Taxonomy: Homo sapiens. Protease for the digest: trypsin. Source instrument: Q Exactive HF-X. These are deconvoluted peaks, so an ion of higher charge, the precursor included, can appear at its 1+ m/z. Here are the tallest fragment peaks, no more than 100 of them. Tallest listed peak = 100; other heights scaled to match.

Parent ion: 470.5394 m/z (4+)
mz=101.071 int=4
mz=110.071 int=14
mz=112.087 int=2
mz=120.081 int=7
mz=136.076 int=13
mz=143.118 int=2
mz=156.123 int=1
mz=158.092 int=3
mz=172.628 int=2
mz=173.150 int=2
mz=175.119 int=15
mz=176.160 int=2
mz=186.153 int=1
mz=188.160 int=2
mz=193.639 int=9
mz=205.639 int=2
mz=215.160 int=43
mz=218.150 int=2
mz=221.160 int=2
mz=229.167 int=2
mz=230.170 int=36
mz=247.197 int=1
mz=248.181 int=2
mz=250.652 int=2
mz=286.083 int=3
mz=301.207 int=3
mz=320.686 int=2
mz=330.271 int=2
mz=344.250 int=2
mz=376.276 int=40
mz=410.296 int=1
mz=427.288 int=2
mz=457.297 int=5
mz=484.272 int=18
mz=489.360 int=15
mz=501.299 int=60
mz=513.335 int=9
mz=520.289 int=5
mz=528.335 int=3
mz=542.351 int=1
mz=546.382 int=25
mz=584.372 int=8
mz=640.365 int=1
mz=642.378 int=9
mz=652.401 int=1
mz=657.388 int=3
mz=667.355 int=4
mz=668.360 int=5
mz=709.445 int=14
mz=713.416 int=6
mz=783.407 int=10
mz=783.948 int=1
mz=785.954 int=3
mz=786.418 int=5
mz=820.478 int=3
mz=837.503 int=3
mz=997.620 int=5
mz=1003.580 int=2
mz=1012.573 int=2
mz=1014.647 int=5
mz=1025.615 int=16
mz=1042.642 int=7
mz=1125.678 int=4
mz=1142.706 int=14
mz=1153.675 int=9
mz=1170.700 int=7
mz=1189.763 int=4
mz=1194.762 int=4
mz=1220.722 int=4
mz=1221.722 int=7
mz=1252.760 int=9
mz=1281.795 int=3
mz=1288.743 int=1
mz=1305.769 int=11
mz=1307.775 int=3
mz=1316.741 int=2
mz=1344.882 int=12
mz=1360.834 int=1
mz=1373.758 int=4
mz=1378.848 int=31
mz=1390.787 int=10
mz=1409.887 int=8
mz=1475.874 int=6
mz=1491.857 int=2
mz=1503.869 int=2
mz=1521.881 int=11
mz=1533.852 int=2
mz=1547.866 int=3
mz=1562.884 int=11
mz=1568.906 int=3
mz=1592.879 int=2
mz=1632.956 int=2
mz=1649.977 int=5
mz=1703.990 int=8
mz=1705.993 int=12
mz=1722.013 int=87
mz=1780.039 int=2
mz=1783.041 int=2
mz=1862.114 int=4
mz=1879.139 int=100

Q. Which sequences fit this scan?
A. [TMT6plex]-RDPSK[TMT6plex]QYGLK[TMT6plex]
Conf.: 99%

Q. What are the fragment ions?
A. 376.276 -> y_1; 489.360 -> y_2; 546.382 -> y_3; 709.445 -> y_4; 837.503 -> y_5; 1194.762 -> y_6; 1281.795 -> y_7; 1378.848 -> y_8; 193.639 -> b_1++; 501.299 -> b_2; 1042.642 -> b_5; 1170.700 -> b_6; 1390.787 -> b_8; 1503.869 -> b_9; 820.478 -> y_5-NH3; 1360.834 -> y_8-H2O; 1475.874 -> y_9-H2O; 484.272 -> b_2-NH3; 668.360 -> b_4-NH3; 1025.615 -> b_5-NH3; 1153.675 -> b_6-NH3; 1316.741 -> b_7-NH3; 1373.758 -> b_8-NH3; 1014.647 -> a_5; 1142.706 -> a_6; 1879.139 -> parent; 542.351 -> internal PSK[TMT6plex]; 101.071 -> Imm-Q; 112.087 -> Imm-R-NH3; 136.076 -> Imm-Y; 230.170 -> intact tag

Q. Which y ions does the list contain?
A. y1, y2, y3, y4, y5, y6, y7 and y8.